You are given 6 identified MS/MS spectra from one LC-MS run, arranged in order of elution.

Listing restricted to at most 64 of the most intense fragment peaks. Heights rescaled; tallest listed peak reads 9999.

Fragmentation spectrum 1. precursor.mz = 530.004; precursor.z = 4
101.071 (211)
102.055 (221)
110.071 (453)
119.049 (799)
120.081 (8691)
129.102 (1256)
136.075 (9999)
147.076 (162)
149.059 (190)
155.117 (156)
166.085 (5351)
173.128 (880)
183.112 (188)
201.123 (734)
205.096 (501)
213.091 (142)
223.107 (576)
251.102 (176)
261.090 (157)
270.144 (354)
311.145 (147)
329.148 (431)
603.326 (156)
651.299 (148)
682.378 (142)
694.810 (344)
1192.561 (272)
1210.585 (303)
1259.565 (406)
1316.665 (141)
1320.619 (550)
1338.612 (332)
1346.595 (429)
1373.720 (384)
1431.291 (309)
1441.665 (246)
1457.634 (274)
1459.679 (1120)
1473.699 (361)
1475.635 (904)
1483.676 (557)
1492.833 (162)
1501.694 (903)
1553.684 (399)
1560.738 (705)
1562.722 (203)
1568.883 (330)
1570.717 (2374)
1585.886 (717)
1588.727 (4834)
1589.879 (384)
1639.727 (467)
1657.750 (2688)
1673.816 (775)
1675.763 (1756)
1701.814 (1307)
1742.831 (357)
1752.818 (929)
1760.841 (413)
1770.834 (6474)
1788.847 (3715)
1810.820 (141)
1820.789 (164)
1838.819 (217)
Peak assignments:
m/z 136.075: imm(Y)
m/z 120.081: imm(F)
m/z 1770.834: b15-H2O
m/z 166.085: y1
m/z 1588.727: b13
m/z 1788.847: b15
m/z 1570.717: b13-H2O
m/z 1701.814: b14
m/z 1459.679: b12
m/z 173.128: a2
m/z 1673.816: a14
m/z 201.123: b2
m/z 1560.738: a13
m/z 223.107: int SY-CO
m/z 110.071: imm(H)
m/z 329.148: y2
m/z 1760.841: a15
m/z 270.144: b3-H2O
m/z 1441.665: b12-H2O
m/z 102.055: imm(E)
m/z 101.071: imm(Q)
m/z 183.112: b2-H2O
m/z 251.102: int SY
Candidates, best first:
1) LSSYQTNKERHDELSYF	90%
Precursor neutral mass: 2115.987 Da

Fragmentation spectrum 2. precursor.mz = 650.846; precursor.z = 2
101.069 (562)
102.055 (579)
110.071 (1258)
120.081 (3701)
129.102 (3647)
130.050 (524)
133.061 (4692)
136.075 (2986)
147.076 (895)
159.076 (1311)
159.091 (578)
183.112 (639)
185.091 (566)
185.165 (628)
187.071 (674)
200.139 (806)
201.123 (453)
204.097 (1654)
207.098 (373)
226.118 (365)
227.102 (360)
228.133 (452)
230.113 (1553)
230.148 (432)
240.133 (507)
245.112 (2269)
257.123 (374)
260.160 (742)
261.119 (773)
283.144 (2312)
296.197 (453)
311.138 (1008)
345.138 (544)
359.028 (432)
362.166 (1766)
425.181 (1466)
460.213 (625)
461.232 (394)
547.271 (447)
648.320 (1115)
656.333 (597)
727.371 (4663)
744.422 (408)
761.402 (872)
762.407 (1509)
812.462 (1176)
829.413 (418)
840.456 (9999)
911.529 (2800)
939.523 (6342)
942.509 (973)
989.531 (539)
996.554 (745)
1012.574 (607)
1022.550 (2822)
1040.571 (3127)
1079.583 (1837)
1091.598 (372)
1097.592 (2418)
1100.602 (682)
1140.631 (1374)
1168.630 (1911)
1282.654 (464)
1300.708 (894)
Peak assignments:
m/z 840.456: b8
m/z 939.523: b9
m/z 133.061: y1
m/z 727.371: b7
m/z 1040.571: b10
m/z 911.529: a9
m/z 1097.592: b11
m/z 1168.630: b12
m/z 1079.583: b11-H2O
m/z 362.166: y4
m/z 204.097: y2
m/z 230.113: int TGA
m/z 1140.631: a12
m/z 159.076: int TG
m/z 812.462: a8
m/z 261.119: y3
m/z 187.071: y2-NH3
m/z 183.112: int VT-H2O
m/z 460.213: b4
m/z 1012.574: a10
m/z 656.333: b6
m/z 102.055: a1
m/z 345.138: y4-NH3
m/z 130.050: b1
m/z 201.123: int VT
m/z 744.422: y8
m/z 461.232: y5
Candidates, best first:
1) [Acetyl]-SSSRPVALVTGAN	99%
Precursor neutral mass: 1299.677 Da

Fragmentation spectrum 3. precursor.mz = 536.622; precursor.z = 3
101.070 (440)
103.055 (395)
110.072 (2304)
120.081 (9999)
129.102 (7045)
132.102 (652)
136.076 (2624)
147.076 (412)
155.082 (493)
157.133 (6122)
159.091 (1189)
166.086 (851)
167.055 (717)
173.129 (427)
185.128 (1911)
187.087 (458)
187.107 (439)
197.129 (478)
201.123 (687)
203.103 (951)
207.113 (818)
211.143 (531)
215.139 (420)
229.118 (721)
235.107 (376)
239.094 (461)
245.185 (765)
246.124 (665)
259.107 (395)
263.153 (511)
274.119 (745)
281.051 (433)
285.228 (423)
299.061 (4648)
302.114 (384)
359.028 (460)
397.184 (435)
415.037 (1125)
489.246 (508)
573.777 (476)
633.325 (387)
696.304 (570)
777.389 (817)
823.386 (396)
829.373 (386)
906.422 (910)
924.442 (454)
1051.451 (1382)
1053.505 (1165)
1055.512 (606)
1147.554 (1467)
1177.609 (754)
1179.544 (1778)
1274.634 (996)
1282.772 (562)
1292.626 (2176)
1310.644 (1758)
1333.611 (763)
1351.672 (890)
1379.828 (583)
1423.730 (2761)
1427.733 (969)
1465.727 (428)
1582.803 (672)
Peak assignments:
m/z 157.133: a2
m/z 1423.730: y12
m/z 136.076: imm(Y)
m/z 1292.626: y11-H2O
m/z 185.128: b2
m/z 1310.644: y11
m/z 245.185: y2
m/z 1177.609: y10-H2O
m/z 132.102: y1
Candidates, best first:
1) AILDETKGDYEKIL	90%
Precursor neutral mass: 1606.844 Da

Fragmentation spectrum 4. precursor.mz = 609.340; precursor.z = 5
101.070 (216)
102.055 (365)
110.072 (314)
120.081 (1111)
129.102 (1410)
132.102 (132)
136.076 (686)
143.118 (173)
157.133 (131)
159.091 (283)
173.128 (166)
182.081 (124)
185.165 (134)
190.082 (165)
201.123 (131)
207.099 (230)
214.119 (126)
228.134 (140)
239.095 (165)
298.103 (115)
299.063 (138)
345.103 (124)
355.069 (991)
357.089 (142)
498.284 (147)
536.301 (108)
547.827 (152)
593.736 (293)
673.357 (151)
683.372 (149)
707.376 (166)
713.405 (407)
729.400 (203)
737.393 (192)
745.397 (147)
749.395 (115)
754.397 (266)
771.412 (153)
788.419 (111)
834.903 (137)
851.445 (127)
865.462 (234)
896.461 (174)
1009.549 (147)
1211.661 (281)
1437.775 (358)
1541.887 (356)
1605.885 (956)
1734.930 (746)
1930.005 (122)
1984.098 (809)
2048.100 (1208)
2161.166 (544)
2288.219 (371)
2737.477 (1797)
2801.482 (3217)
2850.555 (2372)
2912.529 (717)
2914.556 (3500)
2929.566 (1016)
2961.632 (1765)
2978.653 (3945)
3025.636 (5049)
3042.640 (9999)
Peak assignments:
m/z 3042.640: precursor
m/z 2914.556: y23
m/z 2801.482: y22
m/z 2850.555: y23-CH4SO
m/z 2737.477: b22-H2O
m/z 2048.100: y16
m/z 120.081: imm(F)
m/z 1605.885: y12
m/z 1984.098: y16-CH4SO
m/z 1734.930: y13
m/z 2161.166: y17
m/z 102.055: imm(E)
m/z 1437.775: b12
m/z 1541.887: y12-CH4SO
m/z 865.462: b7-NH3
m/z 101.070: imm(Q)
m/z 547.827: b9 2+
m/z 683.372: y16 3+
m/z 498.284: b8 2+
m/z 132.102: y1
Candidates, best first:
1) KLNRQNQIVVDEIRERLFEQVM[Oxidation]RI	90%
Precursor neutral mass: 3041.664 Da

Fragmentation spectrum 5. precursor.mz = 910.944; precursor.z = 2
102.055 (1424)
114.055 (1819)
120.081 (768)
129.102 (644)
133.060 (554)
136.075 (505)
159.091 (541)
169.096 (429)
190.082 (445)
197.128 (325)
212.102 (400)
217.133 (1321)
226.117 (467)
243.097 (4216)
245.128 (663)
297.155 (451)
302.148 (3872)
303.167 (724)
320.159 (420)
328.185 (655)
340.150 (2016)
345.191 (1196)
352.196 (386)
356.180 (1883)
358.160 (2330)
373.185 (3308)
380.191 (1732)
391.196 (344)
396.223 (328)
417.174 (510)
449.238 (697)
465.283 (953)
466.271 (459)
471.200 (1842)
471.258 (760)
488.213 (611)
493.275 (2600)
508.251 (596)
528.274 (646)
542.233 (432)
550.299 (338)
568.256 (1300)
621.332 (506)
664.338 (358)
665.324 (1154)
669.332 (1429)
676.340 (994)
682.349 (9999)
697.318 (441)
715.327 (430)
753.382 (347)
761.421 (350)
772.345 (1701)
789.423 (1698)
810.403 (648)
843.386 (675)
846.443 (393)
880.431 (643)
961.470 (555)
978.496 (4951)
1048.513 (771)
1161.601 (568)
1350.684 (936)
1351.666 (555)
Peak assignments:
m/z 682.349: y8
m/z 978.496: y12
m/z 243.097: b2
m/z 302.148: int PFG
m/z 373.185: int PFGA
m/z 493.275: int PGGPAL
m/z 358.160: int ELD
m/z 340.150: int ELD-H2O
m/z 356.180: b3
m/z 471.200: b4
m/z 114.055: b1
m/z 380.191: int PGGPA
m/z 772.345: b7
m/z 102.055: imm(E)
m/z 217.133: int PF-CO
m/z 568.256: b5
m/z 665.324: y8-NH3
m/z 1350.684: y16
m/z 120.081: imm(F)
m/z 471.258: y5
m/z 303.167: y3
m/z 843.386: b8
m/z 245.128: int PF
m/z 328.185: a3
m/z 810.403: y10
m/z 528.274: y6
m/z 961.470: y12-NH3
m/z 133.060: y1
m/z 417.174: int DPFG
m/z 226.117: int GAP
m/z 297.155: int GAPA
m/z 190.082: y2
m/z 697.318: b6-H2O
m/z 715.327: b6
m/z 169.096: int AP
m/z 212.102: int PGG
m/z 753.382: y9
Candidates, best first:
1) [Acetyl]-AELDPFGAPAGAPGGPALGN	99%
Precursor neutral mass: 1819.873 Da

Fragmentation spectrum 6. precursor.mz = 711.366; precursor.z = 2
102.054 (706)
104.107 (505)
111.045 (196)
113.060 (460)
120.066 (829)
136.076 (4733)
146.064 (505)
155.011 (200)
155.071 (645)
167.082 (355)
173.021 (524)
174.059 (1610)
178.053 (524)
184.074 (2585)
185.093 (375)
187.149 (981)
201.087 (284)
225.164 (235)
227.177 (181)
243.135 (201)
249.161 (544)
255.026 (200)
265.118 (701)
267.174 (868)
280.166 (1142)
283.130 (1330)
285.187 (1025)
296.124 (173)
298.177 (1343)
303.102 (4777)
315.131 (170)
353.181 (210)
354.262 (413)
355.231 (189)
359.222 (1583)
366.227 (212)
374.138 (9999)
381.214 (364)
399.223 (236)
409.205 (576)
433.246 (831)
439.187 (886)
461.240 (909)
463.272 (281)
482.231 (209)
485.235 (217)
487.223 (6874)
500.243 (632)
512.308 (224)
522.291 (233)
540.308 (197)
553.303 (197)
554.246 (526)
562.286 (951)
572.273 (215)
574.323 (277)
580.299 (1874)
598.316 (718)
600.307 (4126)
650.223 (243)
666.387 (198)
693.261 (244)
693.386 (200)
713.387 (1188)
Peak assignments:
m/z 374.138: b3
m/z 487.223: b4
m/z 303.102: b2
m/z 136.076: imm(Y)
m/z 600.307: b5
m/z 580.299: y5
m/z 174.059: b1
m/z 298.177: int PSL
m/z 283.130: y2
m/z 713.387: b6
m/z 280.166: int PSL-H2O
m/z 562.286: y5-H2O
m/z 461.240: int PSLY
m/z 120.066: y1
m/z 102.054: y1-H2O
m/z 265.118: y2-H2O
m/z 146.064: a1
m/z 185.093: int PS
m/z 167.082: int PS-H2O
m/z 201.087: int EA
m/z 243.135: int LE
m/z 227.177: int LI
Candidates, best first:
1) [Acetyl]-MEALILEPSLYT	99%
Precursor neutral mass: 1420.717 Da

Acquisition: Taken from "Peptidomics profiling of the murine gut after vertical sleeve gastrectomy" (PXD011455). The sample derives from Mus musculus. Experimental condition: extract: 80% acetonitrile supernatant, HLB solid phase extraction, reduced and alkylated peptides. Sample preparation did not include digestion with a protease. Instrument | Q Exactive.